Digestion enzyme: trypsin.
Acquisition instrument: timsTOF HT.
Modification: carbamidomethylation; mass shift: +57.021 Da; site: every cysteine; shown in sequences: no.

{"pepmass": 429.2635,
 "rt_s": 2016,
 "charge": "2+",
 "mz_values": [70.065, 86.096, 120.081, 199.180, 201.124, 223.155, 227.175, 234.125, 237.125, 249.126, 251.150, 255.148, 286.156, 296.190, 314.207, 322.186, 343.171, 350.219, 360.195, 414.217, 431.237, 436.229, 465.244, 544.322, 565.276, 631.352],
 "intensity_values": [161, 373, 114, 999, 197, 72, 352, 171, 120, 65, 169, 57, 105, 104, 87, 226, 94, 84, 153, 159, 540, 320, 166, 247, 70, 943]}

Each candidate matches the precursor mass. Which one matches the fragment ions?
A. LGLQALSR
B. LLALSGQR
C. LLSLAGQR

C
Tally of matched b and y ions: 0 for A, 3 for B and 6 for C.

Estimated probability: 98%
Fragment annotation: Imm-L/I = 86.096 | a2 = 199.180 | int. LS = 201.124 | b2 = 227.175 | b3 = 314.207 | y3-NH3 = 343.171 | y3 = 360.195 | y4 = 431.237 | y5 = 544.322 | y6 = 631.352